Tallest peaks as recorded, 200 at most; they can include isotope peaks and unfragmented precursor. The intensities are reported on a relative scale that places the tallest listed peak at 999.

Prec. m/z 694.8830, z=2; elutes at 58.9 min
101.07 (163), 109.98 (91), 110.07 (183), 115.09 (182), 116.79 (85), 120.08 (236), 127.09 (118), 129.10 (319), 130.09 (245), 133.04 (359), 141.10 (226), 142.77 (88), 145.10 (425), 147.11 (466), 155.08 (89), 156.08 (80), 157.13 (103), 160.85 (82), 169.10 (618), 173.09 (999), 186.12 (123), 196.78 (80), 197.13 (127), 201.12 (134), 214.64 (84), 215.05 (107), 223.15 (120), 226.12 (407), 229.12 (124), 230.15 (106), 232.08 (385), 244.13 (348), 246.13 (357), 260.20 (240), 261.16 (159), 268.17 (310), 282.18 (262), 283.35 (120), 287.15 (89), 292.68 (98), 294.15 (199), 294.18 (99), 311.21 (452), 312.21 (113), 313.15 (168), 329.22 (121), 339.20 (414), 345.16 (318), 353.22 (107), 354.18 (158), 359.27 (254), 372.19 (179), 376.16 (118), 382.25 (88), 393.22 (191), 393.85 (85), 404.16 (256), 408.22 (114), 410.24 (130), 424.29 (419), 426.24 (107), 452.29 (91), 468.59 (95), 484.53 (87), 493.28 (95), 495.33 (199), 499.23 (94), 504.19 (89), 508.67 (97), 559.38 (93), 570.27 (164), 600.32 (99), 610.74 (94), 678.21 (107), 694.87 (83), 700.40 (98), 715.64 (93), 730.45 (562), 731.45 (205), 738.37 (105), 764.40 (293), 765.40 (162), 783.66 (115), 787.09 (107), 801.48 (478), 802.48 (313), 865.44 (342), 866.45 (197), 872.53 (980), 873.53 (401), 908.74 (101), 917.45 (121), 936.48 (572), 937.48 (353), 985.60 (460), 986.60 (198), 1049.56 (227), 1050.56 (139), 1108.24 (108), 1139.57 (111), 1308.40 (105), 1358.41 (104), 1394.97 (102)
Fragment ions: 147.11 -> y1, 260.20 -> y2, 359.27 -> y3, 559.38 -> y5, 730.45 -> y7, 801.48 -> y8, 872.53 -> y9, 985.60 -> y10, 173.09 -> b2, 244.13 -> b3, 404.16 -> b4, 129.10 -> y1-18, 130.09 -> y1-17, 600.32 -> y12-17^2+, 155.08 -> b2-18, 226.12 -> b3-18, 499.23 -> b5-18, 570.27 -> b6-18, 145.10 -> a2, 376.16 -> a4, 345.16 -> int AC(cam)L, 372.19 -> int GNTV, 133.04 -> imm C(cam), 731.45 -> y7 isotope, 802.48 -> y8 isotope, 873.53 -> y9 isotope, 986.60 -> y10 isotope
Putative IDs:
* TAAC(cam)LAAGNTVVLK	99%
Mods: carbamidomethylation on C4
Molecular formula: C59H105N17O19S
Calculated monoisotopic mass: 1387.7493 Da
Bond coverage: 10 of 13
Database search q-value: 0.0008
Source protein: formyltetrahydrofolate dehydrogenase (aldh1l1, A0A8C4HCS5)
Taxon: Dicentrarchus labrax
Order taken from the database: T1-A2, G8-N9, T10-V11

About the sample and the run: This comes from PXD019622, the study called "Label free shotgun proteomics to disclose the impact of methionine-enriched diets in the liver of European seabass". The sample analysed here came from Dicentrarchus labrax. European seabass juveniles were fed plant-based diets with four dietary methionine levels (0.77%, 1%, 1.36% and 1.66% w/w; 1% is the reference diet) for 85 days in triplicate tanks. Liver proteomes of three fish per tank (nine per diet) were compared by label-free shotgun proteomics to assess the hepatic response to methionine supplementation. Sample conditions: material: liver; time: 85 days of feeding. The peptides come from proteins digested with trypsin. Measurements were performed with Q Exactive as the instrument.